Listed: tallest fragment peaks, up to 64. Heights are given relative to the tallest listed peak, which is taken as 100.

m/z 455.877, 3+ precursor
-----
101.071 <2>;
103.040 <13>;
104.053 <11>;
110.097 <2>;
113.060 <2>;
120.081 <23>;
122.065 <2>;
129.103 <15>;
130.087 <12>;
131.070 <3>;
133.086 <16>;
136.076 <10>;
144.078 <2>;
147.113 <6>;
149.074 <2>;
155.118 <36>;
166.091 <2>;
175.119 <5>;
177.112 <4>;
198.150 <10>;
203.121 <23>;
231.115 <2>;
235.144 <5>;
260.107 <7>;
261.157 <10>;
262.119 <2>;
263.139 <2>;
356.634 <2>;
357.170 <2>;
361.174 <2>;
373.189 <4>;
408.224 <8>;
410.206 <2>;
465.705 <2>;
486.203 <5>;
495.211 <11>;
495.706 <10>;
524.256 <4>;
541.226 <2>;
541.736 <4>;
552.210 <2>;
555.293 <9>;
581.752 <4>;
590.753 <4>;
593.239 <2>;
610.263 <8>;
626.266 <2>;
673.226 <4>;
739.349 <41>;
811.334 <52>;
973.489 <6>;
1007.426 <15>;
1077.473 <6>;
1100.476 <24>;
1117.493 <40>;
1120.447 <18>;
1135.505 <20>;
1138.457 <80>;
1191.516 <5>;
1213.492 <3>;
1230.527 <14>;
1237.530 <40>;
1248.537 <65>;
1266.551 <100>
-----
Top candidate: VMQLVSDFFGGK plus a calcium ion in place of two protons (+37.947 Da), site not determined
Certainty: good, 90%
Alternatives: none in contention
Neutral mass: 1364.609 Da
Peak identities:
y11	1266.551
y11-H2O	1248.537
b7	811.334
y10-H2O	1117.493
a2	203.121
immonium F	120.081
y10	1135.505
y1-H2O	129.103
y1-NH3	130.087
immonium M	104.053
y3	261.157
y5	555.293
y4	408.224
internal MQ	260.107
y1	147.113
internal MQL	373.189
immonium Q	101.071
b2	231.115
internal FGG	262.119

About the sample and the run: The sample originates from Trypanosoma brucei. The proteins had been digested by trypsin. The measurements were made on Q Exactive. Fragment m/z values are singly charged equivalents where a charge could be assigned, and as recorded otherwise.